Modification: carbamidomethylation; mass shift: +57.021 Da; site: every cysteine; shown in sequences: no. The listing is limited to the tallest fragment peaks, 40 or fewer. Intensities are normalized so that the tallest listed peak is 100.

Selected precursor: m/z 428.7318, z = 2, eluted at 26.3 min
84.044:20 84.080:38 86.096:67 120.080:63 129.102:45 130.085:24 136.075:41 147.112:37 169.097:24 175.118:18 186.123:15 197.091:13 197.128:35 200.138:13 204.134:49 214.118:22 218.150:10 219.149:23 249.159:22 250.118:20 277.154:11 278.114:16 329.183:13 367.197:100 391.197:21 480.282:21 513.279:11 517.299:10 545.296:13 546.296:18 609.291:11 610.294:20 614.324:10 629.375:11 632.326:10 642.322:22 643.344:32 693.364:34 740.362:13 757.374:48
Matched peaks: 147.112 (y1); 204.134 (y2); 367.197 (y3); 480.282 (y4); 643.344 (y5); 214.118 (b2); 129.102 (y1-18); 130.085 (y1-17); 740.362 (y6-17); 197.091 (b2-17); 186.123 (a2); 249.159 (int YI-28); 250.118 (int NY-28); 277.154 (int YI); 278.114 (int NY); 391.197 (int NYI); 84.080 (immonium K-17); 86.096 (immonium L/I); 136.075 (immonium Y)
Putative peptide: VNYIYGK - confident
Theoretical neutral mass: 855.4491 Da
Cleavages seen: 5 of 6
Protein match: FAD-binding domain-containing protein (KIW84_025148, A0A9D4YHF4)
Protein's organism: Pisum sativum
Order not fixed by the main ion series: V1-N2

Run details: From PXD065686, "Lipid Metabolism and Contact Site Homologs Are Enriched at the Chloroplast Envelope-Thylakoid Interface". Species sampled: Lathyrus oleraceus. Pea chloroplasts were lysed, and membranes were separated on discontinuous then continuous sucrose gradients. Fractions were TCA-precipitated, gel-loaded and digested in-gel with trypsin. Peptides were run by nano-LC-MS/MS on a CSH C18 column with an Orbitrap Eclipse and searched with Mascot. Recorded for this sample: material: chloroplast membrane fraction; extract: sucrose gradient membrane fraction, in-gel tryptic digest. Digestion was done with trypsin. MS/MS acquired on Orbitrap Eclipse.